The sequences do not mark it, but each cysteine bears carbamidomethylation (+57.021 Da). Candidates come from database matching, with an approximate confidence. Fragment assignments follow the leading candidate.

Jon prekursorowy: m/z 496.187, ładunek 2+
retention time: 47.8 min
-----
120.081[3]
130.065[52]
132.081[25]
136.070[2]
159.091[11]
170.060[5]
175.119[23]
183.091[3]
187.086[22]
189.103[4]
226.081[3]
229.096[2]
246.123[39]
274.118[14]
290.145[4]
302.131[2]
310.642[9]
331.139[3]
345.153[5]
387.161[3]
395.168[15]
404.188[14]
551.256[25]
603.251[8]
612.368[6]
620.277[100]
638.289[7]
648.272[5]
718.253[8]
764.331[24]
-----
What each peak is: {"y1 +R": 175.12, "y2 +D": 290.15, "y3 +N": 404.19, "y4 +F": 551.26, "y5 +S(+79.97)": 718.25, "b2 +SW": 274.12, "y3-17": 387.16, "y5-98": 620.28, "y5-98^2": 310.64, "a2": 246.12, "immonium F": 120.08, "immonium W": 159.09}
Proposed peptide: SWS(+79.97)FNDR, high, 99%
Modifications: phosphorylation on S3; Molecular formula: C40H55N12O16P; Calculated monoisotopic mass: 990.3597 Da; Backbone bonds with an ion: 5 of 6; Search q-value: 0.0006; Observed mass: 990.359 Da

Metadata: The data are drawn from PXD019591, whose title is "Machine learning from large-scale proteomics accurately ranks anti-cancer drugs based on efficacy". Species: Homo sapiens. Recorded for this sample: material: cancer cell line. The digest was prepared with trypsin. Measured on Q Exactive Plus.